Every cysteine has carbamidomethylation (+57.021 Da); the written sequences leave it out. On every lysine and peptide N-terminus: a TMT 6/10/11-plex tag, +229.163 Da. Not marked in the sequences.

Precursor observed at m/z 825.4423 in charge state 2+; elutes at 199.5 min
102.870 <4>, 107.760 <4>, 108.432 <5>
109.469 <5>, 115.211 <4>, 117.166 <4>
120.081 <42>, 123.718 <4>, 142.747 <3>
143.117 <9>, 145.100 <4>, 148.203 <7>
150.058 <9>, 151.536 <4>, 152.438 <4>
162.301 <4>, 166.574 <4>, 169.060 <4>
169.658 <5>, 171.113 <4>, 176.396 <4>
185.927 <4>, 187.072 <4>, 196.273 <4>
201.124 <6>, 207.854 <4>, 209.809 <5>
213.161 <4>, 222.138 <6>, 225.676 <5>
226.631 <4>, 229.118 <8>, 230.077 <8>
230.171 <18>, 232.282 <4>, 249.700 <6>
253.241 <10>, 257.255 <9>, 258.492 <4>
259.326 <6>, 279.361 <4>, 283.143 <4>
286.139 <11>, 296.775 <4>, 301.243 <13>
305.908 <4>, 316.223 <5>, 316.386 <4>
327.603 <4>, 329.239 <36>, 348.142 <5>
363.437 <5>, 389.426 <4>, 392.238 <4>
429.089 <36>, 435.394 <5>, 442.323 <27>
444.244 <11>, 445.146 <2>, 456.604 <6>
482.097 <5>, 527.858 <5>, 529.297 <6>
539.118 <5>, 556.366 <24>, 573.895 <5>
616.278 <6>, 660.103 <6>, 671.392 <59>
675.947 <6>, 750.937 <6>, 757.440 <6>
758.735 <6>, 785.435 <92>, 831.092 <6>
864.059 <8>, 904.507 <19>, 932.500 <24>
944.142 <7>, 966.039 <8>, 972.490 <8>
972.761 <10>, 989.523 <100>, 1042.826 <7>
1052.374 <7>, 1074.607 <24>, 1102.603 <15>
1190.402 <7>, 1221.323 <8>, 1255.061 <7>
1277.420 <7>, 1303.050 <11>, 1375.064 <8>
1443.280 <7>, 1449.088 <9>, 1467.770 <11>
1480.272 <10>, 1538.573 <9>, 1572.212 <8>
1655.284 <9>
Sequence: VINDNFGIVEGLM
Confidence: 0.99
Formula: C71[13C]4H121N16[15N]O22S
Calculated monoisotopic mass: 1648.8697 Da
Error: +0.2 ppm
Explained intensity: 55%
Bond coverage: 9 of 12
Protein: Glyceraldehyde-3-phosphate dehydrogenase (A0A3Q2G876)
Location: 161-173
Precursor neutral mass: 1648.870 Da
Explained peaks: [(150.06, "y1"), (329.24, "b1"), (442.32, "b2"), (556.37, "b3"), (671.39, "b4"), (785.44, "b5"), (932.50, "b6"), (989.52, "b7"), (1102.60, "b8"), (972.49, "b7-NH3"), (301.24, "a1"), (757.44, "a5"), (904.51, "a6"), (1074.61, "a8"), (143.12, "internal GI-CO"), (169.06, "internal EG-H2O"), (171.11, "internal GI"), (187.07, "internal EG"), (201.12, "internal VE-CO"), (213.16, "internal IV"), (229.12, "internal VE"), (230.08, "internal ND"), (286.14, "internal VEG"), (120.08, "imm(F)"), (230.17, "whole tag")]

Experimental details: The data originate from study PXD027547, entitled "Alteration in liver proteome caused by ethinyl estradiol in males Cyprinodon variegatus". Organism(s): Cyprinodon variegatus. Recorded for this sample: run type: fraction series; material: liver; sex: male; TMT mix: 5 ethinyl estradiol 100 ng/L pools and 5 solvent control (DMSO) pools; time: 7 days exposure. Enzyme: trypsin. Acquisition was done on LTQ Orbitrap Elite.